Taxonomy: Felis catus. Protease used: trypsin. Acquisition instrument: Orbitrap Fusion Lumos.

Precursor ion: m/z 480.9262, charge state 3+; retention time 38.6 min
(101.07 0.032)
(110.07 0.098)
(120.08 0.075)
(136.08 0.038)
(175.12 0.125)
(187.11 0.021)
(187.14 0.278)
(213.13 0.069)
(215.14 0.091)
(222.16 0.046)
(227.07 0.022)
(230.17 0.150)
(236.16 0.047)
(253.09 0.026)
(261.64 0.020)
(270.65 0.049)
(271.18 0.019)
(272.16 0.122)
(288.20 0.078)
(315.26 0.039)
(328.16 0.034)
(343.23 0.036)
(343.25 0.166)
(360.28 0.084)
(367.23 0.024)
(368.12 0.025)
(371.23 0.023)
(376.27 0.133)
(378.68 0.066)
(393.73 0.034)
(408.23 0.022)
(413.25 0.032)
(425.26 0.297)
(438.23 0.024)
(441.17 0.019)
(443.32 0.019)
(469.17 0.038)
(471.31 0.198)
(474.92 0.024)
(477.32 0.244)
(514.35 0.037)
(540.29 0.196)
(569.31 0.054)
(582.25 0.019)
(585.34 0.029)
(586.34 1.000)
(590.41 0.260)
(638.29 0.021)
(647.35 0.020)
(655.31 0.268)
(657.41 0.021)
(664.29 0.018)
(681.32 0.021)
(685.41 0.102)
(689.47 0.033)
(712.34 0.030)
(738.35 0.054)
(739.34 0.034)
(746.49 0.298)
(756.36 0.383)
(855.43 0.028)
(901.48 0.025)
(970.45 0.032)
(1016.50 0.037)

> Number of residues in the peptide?
Number of residues: 10.

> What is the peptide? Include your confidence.
[+229.1629]-LQDVTDDHIR
Match probability: 0.99

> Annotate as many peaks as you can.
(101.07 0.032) [immonium Q]
(110.07 0.098) [immonium H]
(120.08 0.075) [none]
(136.08 0.038) [none]
(175.12 0.125) [y1]
(187.11 0.021) [none]
(187.14 0.278) [none]
(213.13 0.069) [y3++]
(215.14 0.091) [none]
(222.16 0.046) [none]
(227.07 0.022) [none]
(230.17 0.150) [intact tag]
(236.16 0.047) [none]
(253.09 0.026) [int DH]
(261.64 0.020) [y4-H2O++]
(270.65 0.049) [y4++]
(271.18 0.019) [y2-NH3]
(272.16 0.122) [none]
(288.20 0.078) [y2]
(315.26 0.039) [a1]
(328.16 0.034) [y5++]
(343.23 0.036) [none]
(343.25 0.166) [b1]
(360.28 0.084) [none]
(367.23 0.024) [none]
(368.12 0.025) [int DDH]
(371.23 0.023) [none]
(376.27 0.133) [none]
(378.68 0.066) [y6++]
(393.73 0.034) [none]
(408.23 0.022) [y3-NH3]
(413.25 0.032) [none]
(425.26 0.297) [y3]
(438.23 0.024) [none]
(441.17 0.019) [none]
(443.32 0.019) [a2]
(469.17 0.038) [int TDDH]
(471.31 0.198) [b2]
(474.92 0.024) [parent-H2O+++]
(477.32 0.244) [none]
(514.35 0.037) [none]
(540.29 0.196) [y4]
(569.31 0.054) [b3-NH3]
(582.25 0.019) [none]
(585.34 0.029) [none]
(586.34 1.000) [b3]
(590.41 0.260) [none]
(638.29 0.021) [y5-NH3]
(647.35 0.020) [none]
(655.31 0.268) [y5]
(657.41 0.021) [a4]
(664.29 0.018) [none]
(681.32 0.021) [none]
(685.41 0.102) [b4]
(689.47 0.033) [none]
(712.34 0.030) [none]
(738.35 0.054) [y6-H2O]
(739.34 0.034) [y6-NH3]
(746.49 0.298) [none]
(756.36 0.383) [y6]
(855.43 0.028) [y7]
(901.48 0.025) [b6]
(970.45 0.032) [y8]
(1016.50 0.037) [b7]